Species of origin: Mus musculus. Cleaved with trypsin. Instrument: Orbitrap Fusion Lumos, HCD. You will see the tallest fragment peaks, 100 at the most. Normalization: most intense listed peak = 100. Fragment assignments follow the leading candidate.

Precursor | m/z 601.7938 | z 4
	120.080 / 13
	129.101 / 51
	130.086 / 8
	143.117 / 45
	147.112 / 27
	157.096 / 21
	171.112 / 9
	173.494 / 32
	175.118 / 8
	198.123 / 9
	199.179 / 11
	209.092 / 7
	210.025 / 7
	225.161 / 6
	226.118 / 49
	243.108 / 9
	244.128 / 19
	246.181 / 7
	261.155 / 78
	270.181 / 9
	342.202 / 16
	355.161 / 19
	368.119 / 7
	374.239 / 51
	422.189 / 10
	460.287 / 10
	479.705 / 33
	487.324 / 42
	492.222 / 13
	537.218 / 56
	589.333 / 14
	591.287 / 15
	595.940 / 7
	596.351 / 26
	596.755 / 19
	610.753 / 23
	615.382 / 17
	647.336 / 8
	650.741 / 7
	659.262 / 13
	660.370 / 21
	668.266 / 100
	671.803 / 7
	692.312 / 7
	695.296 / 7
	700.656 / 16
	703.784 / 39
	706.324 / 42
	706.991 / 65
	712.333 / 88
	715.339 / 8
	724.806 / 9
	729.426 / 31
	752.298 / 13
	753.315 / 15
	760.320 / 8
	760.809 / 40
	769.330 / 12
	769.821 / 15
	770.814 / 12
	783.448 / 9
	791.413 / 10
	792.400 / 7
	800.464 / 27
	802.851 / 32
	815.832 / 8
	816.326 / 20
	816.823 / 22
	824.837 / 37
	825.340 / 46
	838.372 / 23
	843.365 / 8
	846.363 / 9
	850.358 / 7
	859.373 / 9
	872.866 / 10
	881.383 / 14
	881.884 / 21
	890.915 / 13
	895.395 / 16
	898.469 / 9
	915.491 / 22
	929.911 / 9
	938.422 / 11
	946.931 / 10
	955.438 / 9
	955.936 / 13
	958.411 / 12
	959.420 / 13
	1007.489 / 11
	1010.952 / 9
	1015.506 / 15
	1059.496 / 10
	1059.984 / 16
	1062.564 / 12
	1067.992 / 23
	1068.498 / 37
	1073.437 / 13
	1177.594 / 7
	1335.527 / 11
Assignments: 147.112 y(1) | 261.155 y(2) | 374.239 y(3) | 487.324 y(4) | 615.382 y(5) | 729.426 y(6) | 800.464 y(7) | 915.491 y(8) | 1062.564 y(9) | 1177.594 y(10) | 715.339 y(12)^2 | 890.915 y(15)^2 | 955.438 y(16)^2 | 1067.992 y(18)^2 | 712.333 y(18)^3 | 157.096 b(2) | 270.181 b(3) | 671.803 b(12)^2 | 802.851 b(14)^2 | 838.372 b(15)^2 | 895.395 b(16)^2 | 959.420 b(17)^2 | 130.086 y(1)-NH3 | 244.128 y(2)-NH3 | 898.469 y(8)-NH3 | 946.931 y(16)-NH3^2 | 1010.952 y(17)-NH3^2 | 129.101 a(2) | 355.161 internal-PQE | 368.119 internal-DHD | 492.222 internal-PQEH | 591.287 internal-PQEHV | 120.080 immonium F | 955.936 y(16)^2 13C | 1068.498 y(18)^2 13C
Shortlist:
1. VGIPQEHVDHDDFDANQLLNK - very strong, 99%
Mass error: +0.2 ppm; Matched intensity: 40%; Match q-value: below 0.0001; From protein: Disabled homolog 2 (Dab2, P98078); Organism: Mus musculus; Precursor neutral mass: 2403.146 Da; Order taken from the database: V1-G2, P4-Q5, H7-D9, H10-D11
Likely also present: KTQEQLASEMAELTAR/3 at m/z 602.64, with 175.118 y(1) | 460.287 y(4) | 589.333 y(5) | 660.370 y(6) | 791.413 y(7) | 1007.489 y(9) | 1015.506 b(9)